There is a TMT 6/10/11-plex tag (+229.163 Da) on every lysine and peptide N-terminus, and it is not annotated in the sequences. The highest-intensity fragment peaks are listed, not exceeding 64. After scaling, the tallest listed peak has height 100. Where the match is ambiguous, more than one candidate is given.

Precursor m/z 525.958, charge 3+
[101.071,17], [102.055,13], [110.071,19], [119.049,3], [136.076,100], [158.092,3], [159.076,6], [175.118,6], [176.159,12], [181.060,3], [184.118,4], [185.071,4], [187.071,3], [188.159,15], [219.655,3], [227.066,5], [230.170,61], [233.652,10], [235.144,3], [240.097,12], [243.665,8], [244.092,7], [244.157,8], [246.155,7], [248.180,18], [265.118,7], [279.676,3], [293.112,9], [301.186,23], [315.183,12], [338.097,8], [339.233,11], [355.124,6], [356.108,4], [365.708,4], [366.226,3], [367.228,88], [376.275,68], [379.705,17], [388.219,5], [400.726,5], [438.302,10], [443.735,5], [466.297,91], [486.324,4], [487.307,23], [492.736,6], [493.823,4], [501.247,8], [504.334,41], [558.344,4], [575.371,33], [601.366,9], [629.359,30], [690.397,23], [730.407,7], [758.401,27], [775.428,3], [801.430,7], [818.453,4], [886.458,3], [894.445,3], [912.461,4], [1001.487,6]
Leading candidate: HVYEQDAQK
Reliability: 99%
PTMs: only the fixed ones
Elemental formula: C64[13C]8H112N16[15N]2O21
Calculated mass: 1574.8459 Da
Share of listed intensity explained: 83%
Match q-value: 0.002
Marked peaks: 376.275 y1 +K; 504.334 y2 +Q; 575.371 y3 +A; 690.397 y4 +D; 818.453 y5 +Q; 367.228 b1 +H; 184.118 b1 2+; 466.297 b2 +V; 233.652 b2 2+; 629.359 b3 +Y; 315.183 b3 2+; 758.401 b4 +E; 379.705 b4 2+; 886.458 b5 +Q; 443.735 b5 2+; 1001.487 b6 +D; 501.247 b6 2+; 486.324 y2-H2O; 487.307 y2-NH3; 244.157 y2-NH3 2+; 558.344 y3-NH3; 279.676 y3-NH3 2+; 801.430 y5-NH3; 400.726 y5-H2O 2+; 492.736 b6-NH3 2+; 339.233 a1; 438.302 a2; 601.366 a3; 730.407 a4; 159.076 internal DA-CO; 187.071 internal DA; 244.092 internal QD; 265.118 internal YE-CO; 293.112 internal YE; 101.071 imm Q; 102.055 imm E; 110.071 imm H; 136.076 imm Y; 230.170 cleaved tag

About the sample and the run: organism=Plasmodium falciparum. The sample: material: schizont-infected erythrocytes; genotype: PfAIP-2xFKBP-GFP with mCherry-FRB-BirA* ligase; extract: streptavidin enrichment of biotinylated proteins; method: TMT labelling, nanoLC-MS/MS Q Exactive Plus, positive DDA; mixed samples: rapalog-treated and untreated. Protease for the digest: trypsin.